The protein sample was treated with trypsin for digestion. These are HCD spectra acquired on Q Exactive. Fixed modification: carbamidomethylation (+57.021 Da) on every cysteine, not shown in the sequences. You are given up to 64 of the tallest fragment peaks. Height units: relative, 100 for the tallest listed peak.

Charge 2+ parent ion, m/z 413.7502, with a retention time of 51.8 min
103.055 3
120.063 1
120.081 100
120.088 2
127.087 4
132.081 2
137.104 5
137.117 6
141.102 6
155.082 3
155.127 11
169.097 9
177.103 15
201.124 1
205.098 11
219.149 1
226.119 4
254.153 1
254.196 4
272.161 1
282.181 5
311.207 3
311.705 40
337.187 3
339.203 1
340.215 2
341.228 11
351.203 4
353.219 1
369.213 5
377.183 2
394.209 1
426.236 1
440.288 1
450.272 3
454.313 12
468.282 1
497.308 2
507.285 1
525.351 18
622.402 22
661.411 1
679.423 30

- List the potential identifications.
  FGPALSVK[Label:13C(6)15N(2)] [99%]

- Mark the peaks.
  y1 at 155.127; y2 at 254.196; y3 at 341.228; y4 at 454.313; y5 at 525.351; y6 at 622.402; y6^2+ at 311.705; y7 at 679.423; y7^2+ at 340.215; b2 at 205.098; y1-H2O at 137.117; y4-NH3^2+ at 219.149; y7-H2O at 661.411; a2 at 177.103; internal GP-CO at 127.087; internal PA-CO at 141.102; internal GP at 155.082; internal PA at 169.097; internal LS at 201.124; internal GPA at 226.119; internal ALS at 272.161; internal PAL at 282.181; internal GPAL at 339.203; internal PALS at 369.213; internal PALSV at 468.282; immonium F at 120.081

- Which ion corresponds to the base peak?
  The signal at m/z 120.081 corresponds to immonium F, namely the immonium ion of phenylalanine.